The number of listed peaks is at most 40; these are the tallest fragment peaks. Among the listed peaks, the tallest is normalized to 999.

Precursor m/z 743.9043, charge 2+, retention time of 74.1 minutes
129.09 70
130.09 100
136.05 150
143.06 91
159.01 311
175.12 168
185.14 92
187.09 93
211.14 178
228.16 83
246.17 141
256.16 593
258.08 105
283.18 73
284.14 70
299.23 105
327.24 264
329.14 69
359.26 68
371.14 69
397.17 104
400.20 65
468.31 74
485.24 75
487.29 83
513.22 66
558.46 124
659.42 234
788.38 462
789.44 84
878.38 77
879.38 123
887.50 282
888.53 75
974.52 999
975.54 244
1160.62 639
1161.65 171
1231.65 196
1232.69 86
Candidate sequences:
#1 AALAWSVETAQLAR | confident
Modifications: none | Theoretical neutral mass: 1485.7940 Da | Cleavages seen: 12 of 13 | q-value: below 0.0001 | Protein: Ribose-5-phosphate isomerase B (MSMEI_4566, I7FQK1) | Species: Mycolicibacterium smegmatis
Explained peaks:
y1: 175.12
y2: 246.17
y3: 359.26
y4: 487.29
y5: 558.46
y6: 659.42
y7: 788.38
y8: 887.50
y9: 974.52
y10: 1160.62
y11: 1231.65
b2: 143.06
b3: 256.16
b4: 327.24
b5: 513.22
a4: 299.23
a5: 485.24
a3 or y2-H2O: 228.16
immonium W: 159.01
y7 isotope: 789.44
y8 isotope: 888.53
y9 isotope: 975.54
y10 isotope: 1161.65
y11 isotope: 1232.69

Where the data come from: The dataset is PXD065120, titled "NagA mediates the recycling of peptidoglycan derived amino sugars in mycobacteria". Sample origin: Mycolicibacterium smegmatis. The protease here was trypsin. What were the spectra measured on? Orbitrap Fusion. The fragment scans are low resolution (about ±0.5 m/z).